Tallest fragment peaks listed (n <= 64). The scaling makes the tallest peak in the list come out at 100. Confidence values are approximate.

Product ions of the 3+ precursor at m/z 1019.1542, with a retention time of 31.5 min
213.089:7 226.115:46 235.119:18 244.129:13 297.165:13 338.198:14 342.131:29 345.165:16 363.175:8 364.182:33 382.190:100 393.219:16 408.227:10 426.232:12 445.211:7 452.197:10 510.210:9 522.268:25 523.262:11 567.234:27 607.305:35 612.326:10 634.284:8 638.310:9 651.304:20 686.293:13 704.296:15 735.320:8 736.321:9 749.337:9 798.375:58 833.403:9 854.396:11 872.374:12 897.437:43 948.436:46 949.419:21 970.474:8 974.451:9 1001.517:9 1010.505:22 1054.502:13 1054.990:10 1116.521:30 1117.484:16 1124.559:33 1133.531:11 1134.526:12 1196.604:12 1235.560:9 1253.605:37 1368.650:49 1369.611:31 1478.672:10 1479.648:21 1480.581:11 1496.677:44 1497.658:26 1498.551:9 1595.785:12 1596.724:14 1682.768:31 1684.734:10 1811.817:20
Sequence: LMHPQPEDPAKESVQDENLVFEEFAR
Confidence: very strong
Modifications: none | Molecular formula: C134H203N35O45S | Theoretical neutral mass: 3054.4393 Da | Precursor mass error: +0.5 ppm | Share of listed intensity explained: 58% | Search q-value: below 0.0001 | Organism: Mus musculus | Order not shown by the fragments: L1-H3, P4-Q5, P6-E7, P9-A10, E12-S13, N18-L19, F24-R26
Fragment assignments: 235.119 = internal HP; 342.131 = internal PED; 363.175 = internal HPQ; 364.182 = b_3-H2O; 382.190 = b_3; 393.219 = y_3; 426.232 = internal PAKE; 522.268 = y_4; 607.305 = b_5; 634.284 = y_5-NH3; 638.310 = internal PEDPAK; 651.304 = y_5; 798.375 = y_6; 833.403 = b_7; 897.437 = y_7; 948.436 = b_8; 970.474 = y_16^2; 1054.502 = y_18^2; 1116.521 = b_10; 1124.559 = y_9; 1253.605 = y_10; 1368.650 = y_11; 1478.672 = y_12-H2O; 1479.648 = y_12-NH3; 1496.677 = y_12; 1595.785 = y_13; 1811.817 = y_15

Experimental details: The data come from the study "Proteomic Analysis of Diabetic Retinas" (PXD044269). The biological material was derived from Mus musculus. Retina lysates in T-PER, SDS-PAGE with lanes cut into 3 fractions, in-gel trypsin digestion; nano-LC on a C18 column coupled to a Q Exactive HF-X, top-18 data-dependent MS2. Sample conditions: strain: C57BL/6J; material: retina; extract: global proteome (no glycan enrichment). Proteolysis was carried out with trypsin.